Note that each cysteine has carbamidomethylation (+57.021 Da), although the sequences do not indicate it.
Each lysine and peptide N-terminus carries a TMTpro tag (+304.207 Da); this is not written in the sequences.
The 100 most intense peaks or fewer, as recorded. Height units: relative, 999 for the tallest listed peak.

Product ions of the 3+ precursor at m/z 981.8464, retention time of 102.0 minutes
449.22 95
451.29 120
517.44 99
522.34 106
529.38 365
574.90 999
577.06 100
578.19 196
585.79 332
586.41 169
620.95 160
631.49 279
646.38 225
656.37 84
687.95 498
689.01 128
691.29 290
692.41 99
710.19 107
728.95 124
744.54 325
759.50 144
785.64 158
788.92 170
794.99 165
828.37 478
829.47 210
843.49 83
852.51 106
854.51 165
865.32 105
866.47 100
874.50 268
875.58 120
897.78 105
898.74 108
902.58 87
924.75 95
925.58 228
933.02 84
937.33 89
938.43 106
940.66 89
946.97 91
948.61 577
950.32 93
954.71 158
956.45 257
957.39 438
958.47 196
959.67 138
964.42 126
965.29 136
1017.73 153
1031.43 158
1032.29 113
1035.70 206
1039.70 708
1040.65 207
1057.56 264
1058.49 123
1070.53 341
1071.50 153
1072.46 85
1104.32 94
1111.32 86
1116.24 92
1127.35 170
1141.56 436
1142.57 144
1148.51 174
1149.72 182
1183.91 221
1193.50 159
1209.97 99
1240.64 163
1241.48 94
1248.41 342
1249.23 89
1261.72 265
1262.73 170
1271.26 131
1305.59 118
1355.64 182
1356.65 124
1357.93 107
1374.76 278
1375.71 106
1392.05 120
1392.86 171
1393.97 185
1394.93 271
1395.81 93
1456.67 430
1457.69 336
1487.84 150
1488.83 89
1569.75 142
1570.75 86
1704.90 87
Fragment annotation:
449.22 y3 +NCR
578.19 y4 +E
691.29 y5 +L
828.37 y6 +H
957.39 y7 +E
1070.53 y8 +L
1141.56 y9 +A
1240.64 y10 +V
620.95 y10²⁺
1355.64 y11 +D
1456.67 y12 +T
728.95 y12²⁺
1569.75 y13 +I
785.64 y13²⁺
898.74 y15²⁺ +LL
1035.70 y17²⁺ +NC
1149.72 y19²⁺ +LD
517.44 b2 +VL
646.38 b3 +E
759.50 b4 +L
874.50 b5 +D
1148.51 b7 +NC
574.90 b7²⁺
1374.76 b9 +LL
687.95 b9²⁺
1487.84 b10 +I
744.54 b10²⁺
794.99 b11²⁺ +T
852.51 b12²⁺ +D
1127.35 b17²⁺
1183.91 b18²⁺ +L
1248.41 b19²⁺ +E
843.49 b12-H2O²⁺
1261.72 b8 or y21-H2O²⁺
692.41 y5+i
829.47 y6+i
875.58 b5+i
958.47 y7+i
1071.50 y8+i
1142.57 y9+i
1241.48 y10+i
1356.65 y11+i
1375.71 b9+i
1457.69 y12+i
1488.83 b10+i
1570.75 y13+i
Proposed peptide: VLELDNCLLITDVALEHLENCR (near certain, 99%)
Modifications: only the fixed ones | Elemental formula: C120[13C]7H212N32[15N]2O41S2 | Intensity explained: 55% | Taxon: Homo sapiens | Order not fixed by the main ion series: V1-L2, N6-C7, N20-R22

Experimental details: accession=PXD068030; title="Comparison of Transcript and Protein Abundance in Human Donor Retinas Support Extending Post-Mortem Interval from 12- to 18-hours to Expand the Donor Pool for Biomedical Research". The sample comes from Homo sapiens. Conditions of this sample: material: retina (macular punch inferior to fovea); mixed in multiplex: post-mortem interval 12 h and 18 h, 7 donors; fraction: high pH fraction 26% acetonitrile. Enzyme used for proteolysis: trypsin. Instrument: Orbitrap Eclipse; fragmentation: CID. Low-resolution MS/MS; allow 0.5 m/z on fragment masses.